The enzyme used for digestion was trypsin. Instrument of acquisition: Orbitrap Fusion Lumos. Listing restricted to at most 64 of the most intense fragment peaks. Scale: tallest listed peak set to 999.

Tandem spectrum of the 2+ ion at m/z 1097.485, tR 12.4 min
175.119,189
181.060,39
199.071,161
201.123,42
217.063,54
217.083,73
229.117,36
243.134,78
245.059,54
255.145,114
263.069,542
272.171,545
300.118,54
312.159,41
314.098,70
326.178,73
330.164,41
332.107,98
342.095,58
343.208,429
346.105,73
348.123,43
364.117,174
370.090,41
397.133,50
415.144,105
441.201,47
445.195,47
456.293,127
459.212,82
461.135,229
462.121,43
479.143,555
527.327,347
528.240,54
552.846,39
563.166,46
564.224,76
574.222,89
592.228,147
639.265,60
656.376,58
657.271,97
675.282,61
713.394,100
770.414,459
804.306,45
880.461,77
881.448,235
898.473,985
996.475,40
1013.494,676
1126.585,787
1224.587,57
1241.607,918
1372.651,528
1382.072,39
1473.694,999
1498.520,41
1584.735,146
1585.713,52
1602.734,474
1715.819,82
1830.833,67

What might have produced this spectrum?
M(ox)DTDLETMDLDQGGEALAPR
ID confidence: 0.99

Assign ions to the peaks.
{"y1": 175.119, "b2-CH4SO": 199.071, "internal-DL-CO": 201.123, "internal-DT": 217.083, "internal-DL": 229.117, "internal-LE": 243.134, "b2-H2O": 245.059, "y2-NH3": 255.145, "b2": 263.069, "y2": 272.171, "b3-CH4SO": 300.118, "internal-DTD-H2O": 314.098, "y3-NH3": 326.178, "internal-TDL": 330.164, "internal-DTD": 332.107, "y3": 343.208, "b3-H2O": 346.105, "internal-TMD": 348.123, "b3": 364.117, "b4-CH4SO": 415.144, "internal-DTDL": 445.195, "y4": 456.293, "b4-H2O": 461.135, "b4": 479.143, "y5": 527.327, "b5-H2O": 574.222, "b5": 592.228, "y6": 656.376, "b6-CH4SO": 657.271, "y7": 713.394, "y8": 770.414, "b7-H2O": 804.306, "y9-H2O": 880.461, "y9-NH3": 881.448, "y9": 898.473, "y10-NH3": 996.475, "y10": 1013.494, "y11": 1126.585, "y12-NH3": 1224.587, "y12": 1241.607, "y13": 1372.651, "y14": 1473.694, "y15-H2O": 1584.735, "y15-NH3": 1585.713, "y15": 1602.734, "y16": 1715.819, "y17": 1830.833}

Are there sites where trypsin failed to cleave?
No site was missed.

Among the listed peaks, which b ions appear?
b2, b3, b4 and b5.